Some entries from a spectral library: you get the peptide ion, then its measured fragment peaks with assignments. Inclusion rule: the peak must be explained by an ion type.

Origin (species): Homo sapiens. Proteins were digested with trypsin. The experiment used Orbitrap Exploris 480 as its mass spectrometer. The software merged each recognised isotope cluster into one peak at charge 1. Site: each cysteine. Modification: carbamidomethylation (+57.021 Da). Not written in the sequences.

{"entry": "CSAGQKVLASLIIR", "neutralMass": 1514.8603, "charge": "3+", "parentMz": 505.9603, "peaks": [[884.593,26,"y8"],[785.524,79,"y7"],[731.351,9,"b7"],[672.441,100,"y6"],[632.281,10,"b6"],[601.403,76,"y5"],[514.371,26,"y4"],[504.188,13,"b5"],[401.287,39,"y3"],[319.107,13,"b3"],[301.097,13,"b3-H2O"],[288.203,30,"y2"],[271.176,9,"y2-NH3"],[257.125,10,"internal AGQ"],[248.070,21,"b2"],[220.075,37,"a2"],[213.160,16,"internal VL"],[201.123,35,"internal SL"],[185.165,23,"internal VL-CO"],[175.119,67,"y1"],[173.129,20,"internal SL-CO"]]}
Match confidence: 99%

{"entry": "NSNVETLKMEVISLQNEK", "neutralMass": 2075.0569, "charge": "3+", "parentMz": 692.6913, "peaks": [[1318.703,11,"y11"],[1190.608,33,"y10"],[1146.546,12,"b10"],[1059.567,24,"y9"],[938.504,24,"y16++ isotope"],[937.998,18,"y16++"],[930.524,30,"y8"],[880.977,12,"y15++"],[831.452,82,"y7"],[822.438,10,"y14-H2O++"],[766.922,9,"y13++"],[718.372,100,"y6"],[659.855,12,"y11++"],[631.341,24,"y5"],[518.257,24,"y4"],[501.229,14,"y4-NH3"],[500.247,8,"y4-H2O"],[415.194,12,"b4"],[390.198,27,"y3"],[373.172,8,"y3-NH3"],[316.125,24,"b3"],[299.099,12,"b3-NH3"],[276.155,7,"y2"],[261.090,8,"internal ME"],[258.145,7,"y2-H2O"],[242.186,8,"internal LK"],[214.118,9,"internal NV"],[202.082,78,"b2"],[201.123,12,"internal IS"],[186.124,14,"internal NV-CO"],[185.056,10,"b2-NH3"],[174.087,38,"a2"],[173.128,11,"internal IS-CO"]]}
Match confidence: 99%

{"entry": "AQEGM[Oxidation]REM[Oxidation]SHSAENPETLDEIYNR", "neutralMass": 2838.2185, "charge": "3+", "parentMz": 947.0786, "peaks": [[1650.766,13,"y14"],[1563.729,12,"y13"],[1492.687,15,"y12"],[1363.649,26,"y11"],[1249.605,100,"y10"],[1152.554,15,"y9"],[1023.510,37,"y8"],[941.408,41,"precursor-NH3+++"],[941.080,15,"precursor-H2O+++"],[925.748,51,"precursor-CH4SO+++"],[922.467,21,"y7"],[908.866,8,"b16++"],[809.378,25,"y6"],[795.817,48,"b14++"],[738.795,21,"b13++"],[694.352,36,"y5"],[674.275,11,"b12++"],[638.755,18,"b11++"],[625.308,16,"y10++"],[595.239,12,"b10++"],[565.309,14,"y4"],[452.226,10,"y3"],[227.102,8,"internal PE"],[200.103,13,"b2"]]}
Match confidence: 98%

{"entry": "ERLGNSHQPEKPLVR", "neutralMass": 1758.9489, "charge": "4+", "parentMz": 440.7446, "peaks": [[922.448,19,"b8"],[894.452,12,"a8"],[794.391,25,"b7"],[657.331,20,"b6"],[612.421,11,"y5"],[574.776,13,"b10++"],[484.324,100,"y4"],[475.281,14,"y8-NH3++"],[474.785,13,"y8-H2O++"],[461.728,44,"b8++"],[419.761,14,"y7++"],[397.699,18,"b7++"],[387.272,39,"y3"],[274.187,23,"y2"],[242.666,59,"y4++"],[175.119,48,"y1"]]}
Match confidence: 99%